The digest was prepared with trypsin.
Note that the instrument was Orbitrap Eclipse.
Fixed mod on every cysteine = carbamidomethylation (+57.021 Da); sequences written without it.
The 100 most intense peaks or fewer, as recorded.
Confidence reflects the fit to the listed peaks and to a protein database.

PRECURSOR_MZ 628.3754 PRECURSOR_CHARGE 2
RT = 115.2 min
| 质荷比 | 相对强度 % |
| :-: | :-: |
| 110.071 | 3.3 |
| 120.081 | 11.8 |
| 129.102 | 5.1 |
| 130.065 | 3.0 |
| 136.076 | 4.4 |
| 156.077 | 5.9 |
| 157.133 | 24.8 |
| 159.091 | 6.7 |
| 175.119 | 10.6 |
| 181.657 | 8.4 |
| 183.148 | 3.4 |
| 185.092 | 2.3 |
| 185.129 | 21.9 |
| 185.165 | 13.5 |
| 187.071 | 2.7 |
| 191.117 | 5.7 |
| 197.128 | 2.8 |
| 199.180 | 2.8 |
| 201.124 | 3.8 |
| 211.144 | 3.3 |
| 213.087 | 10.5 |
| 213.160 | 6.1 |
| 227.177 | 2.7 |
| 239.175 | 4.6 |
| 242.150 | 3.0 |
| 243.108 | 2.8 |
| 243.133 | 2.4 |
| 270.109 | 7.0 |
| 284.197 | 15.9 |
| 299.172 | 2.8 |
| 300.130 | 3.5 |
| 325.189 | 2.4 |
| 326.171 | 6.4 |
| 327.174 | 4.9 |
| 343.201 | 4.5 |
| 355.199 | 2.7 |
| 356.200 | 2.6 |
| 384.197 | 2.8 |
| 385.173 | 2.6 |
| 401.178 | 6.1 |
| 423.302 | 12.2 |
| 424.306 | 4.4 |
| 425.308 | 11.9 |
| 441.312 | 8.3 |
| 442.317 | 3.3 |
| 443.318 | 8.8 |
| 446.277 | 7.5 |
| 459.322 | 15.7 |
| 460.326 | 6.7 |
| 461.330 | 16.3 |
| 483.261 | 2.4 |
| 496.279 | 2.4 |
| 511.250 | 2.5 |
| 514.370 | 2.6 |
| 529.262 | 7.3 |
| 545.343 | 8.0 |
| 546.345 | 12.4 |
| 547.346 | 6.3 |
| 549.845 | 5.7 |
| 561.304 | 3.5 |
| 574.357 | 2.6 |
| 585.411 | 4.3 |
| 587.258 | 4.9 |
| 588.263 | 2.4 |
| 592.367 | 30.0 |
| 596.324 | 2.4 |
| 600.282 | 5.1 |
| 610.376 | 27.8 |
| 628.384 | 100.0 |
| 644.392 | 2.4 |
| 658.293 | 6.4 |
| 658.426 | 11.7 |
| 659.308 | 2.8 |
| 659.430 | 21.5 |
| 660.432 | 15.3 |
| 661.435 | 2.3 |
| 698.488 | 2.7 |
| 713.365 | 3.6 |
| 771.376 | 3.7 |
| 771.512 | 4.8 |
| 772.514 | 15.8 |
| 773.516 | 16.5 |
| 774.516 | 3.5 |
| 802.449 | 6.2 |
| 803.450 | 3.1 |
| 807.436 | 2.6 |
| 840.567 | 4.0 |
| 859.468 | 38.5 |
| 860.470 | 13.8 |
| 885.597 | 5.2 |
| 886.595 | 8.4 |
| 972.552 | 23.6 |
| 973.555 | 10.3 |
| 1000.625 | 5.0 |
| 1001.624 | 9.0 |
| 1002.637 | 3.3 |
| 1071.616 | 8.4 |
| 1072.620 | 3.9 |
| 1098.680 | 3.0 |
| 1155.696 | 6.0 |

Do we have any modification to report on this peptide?
No, nothing to report.

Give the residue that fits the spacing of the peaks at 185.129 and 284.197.
The interval measures 99.068 and matches valine (V), residue mass 99.068.

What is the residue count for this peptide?
Number of residues: 12.

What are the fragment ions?
y3 +WLK 446.277; y4 +D 561.304; y7 +GAL 802.449; y8 +G 859.468; y9 +L 972.552; y10 +V 1071.616; b2 +AL 185.129; b3 +V 284.197; y1-18 129.102; a2 157.133; int. GAL 242.150; int. LGGA 299.172; imm. W 159.091; y7+i 803.450; y8+i 860.470; y9+i 973.555; y10+i 1072.620

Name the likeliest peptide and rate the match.
ALVLGGALDWLK
Certainty: 99%
Alternatives: -

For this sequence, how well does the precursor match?
The m/z should be 628.3741 in theory, so the error is +2.1 ppm.

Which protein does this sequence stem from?
Serine/threonine-protein kinase PknG (pknG, P9WI73), residues 683 to 694.

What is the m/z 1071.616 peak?
m/z 1071.616 represents y10, namely the last 10 residues (VLGGALDWLK), charge 1+.

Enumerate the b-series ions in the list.
b2 and b3.